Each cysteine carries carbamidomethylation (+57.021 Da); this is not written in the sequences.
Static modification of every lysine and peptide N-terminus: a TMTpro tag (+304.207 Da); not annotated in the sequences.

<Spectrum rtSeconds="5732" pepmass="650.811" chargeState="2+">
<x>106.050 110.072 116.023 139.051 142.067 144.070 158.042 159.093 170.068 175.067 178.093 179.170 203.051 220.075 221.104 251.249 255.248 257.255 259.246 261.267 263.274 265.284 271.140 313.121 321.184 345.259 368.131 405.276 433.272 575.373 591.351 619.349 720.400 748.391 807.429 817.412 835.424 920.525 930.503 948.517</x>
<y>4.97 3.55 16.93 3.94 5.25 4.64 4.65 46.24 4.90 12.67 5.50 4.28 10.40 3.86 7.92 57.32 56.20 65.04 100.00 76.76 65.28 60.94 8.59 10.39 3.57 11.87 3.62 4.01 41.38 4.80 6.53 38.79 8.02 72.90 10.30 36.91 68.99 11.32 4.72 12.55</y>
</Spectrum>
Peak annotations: 106.050 -> y1 | 433.272 -> b1 | 619.349 -> b2 | 748.391 -> b3 | 835.424 -> b4 | 948.517 -> b5 | 817.412 -> b4-18 | 930.503 -> b5-18 | 405.276 -> a1 | 591.351 -> a2 | 720.400 -> a3 | 807.429 -> a4 | 159.093 -> W immonium
Proposed sequence: QWESLCSS
Estimated confidence: 98%
Theoretical neutral mass: 1299.6090 Da
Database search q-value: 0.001
Neutral mass: 1299.607 Da
Residues the ladder does not order: C6-S7

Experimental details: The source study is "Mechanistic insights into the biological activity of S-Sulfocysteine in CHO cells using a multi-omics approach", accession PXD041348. The sample analysed here came from Cricetulus griseus. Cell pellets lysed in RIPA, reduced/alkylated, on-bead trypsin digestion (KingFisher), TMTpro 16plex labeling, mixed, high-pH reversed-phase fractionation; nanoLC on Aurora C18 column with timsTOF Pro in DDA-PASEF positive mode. Conditions of this sample: run type: fraction series; strain: CHO-K1 GS; material: cells; extract: tryptic peptides, high pH reversed-phase fraction; fraction: fraction 2. The peptides come from proteins digested with trypsin. Which instrument? timsTOF Pro.